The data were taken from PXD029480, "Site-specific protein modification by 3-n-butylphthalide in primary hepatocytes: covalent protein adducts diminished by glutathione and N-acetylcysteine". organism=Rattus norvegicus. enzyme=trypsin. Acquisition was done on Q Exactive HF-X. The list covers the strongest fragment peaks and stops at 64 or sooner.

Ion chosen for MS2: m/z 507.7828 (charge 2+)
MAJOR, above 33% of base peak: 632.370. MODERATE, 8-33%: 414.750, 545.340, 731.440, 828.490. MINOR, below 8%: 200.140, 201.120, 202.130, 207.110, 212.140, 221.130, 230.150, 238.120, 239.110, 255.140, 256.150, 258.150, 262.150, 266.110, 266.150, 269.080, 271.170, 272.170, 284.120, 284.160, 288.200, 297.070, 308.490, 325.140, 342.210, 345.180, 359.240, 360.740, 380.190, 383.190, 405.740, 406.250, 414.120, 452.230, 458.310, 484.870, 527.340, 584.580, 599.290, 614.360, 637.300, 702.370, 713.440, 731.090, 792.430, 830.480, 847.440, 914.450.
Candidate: DAPVSSVALR, probability 99%
Chemical formula: C43H75N13O15 | Calculated mass: 1013.5506 Da | Error: +0.5 ppm | Share of listed intensity explained: 70% | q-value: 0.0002 | Taxon: Rattus norvegicus | Observed mass: 1013.551 Da | Termini: one end was not made by the enzyme
Identified fragments:
mz,ion
266.110,b3-H2O
266.150,internal PVS-H2O
284.120,b3
284.160,internal PVS
288.200,y2
342.210,y3-NH3
359.240,y3
383.190,b4
405.740,y8-H2O++
414.750,y8++
458.310,y4
545.340,y5
614.360,y6-H2O
632.370,y6
731.440,y7
828.490,y8